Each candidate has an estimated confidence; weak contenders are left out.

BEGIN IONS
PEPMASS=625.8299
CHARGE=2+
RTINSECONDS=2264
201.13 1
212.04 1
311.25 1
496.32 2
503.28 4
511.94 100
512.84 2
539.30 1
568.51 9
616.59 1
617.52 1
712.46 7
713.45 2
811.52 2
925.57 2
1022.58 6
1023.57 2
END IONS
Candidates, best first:
1. DIPNVSEHALR (confident, 99%)
Modified residues: none | Calculated mass: 1249.6415 Da | Share of listed intensity explained: 93% | Precursor neutral mass: 1249.645 Da | Stretches of unproven order: S6-E7, H8-R11
Labelled peaks:
511.94 y(9) 2+
568.51 y(10) 2+
712.46 y(6)
1022.58 y(9)
1023.57 y(9) iso1
496.32 y(4)
811.52 y(7)
713.45 y(6) iso1
925.57 y(8)
539.30 b(5)
201.13 a(2)

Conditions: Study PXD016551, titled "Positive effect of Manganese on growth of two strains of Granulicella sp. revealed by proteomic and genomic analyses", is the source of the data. Organism(s): Granulicella sp. Sample conditions: strain: 5B5; genome: CP046444; material: cells (cytosolic protein extract); time: day 4 of growth; medium: PSYL5 medium. Proteolytic enzyme: trypsin. The measurements used LTQ Orbitrap Velos as the mass spectrometer and CID for fragmentation. Fragment m/z values are accurate only to about 0.5.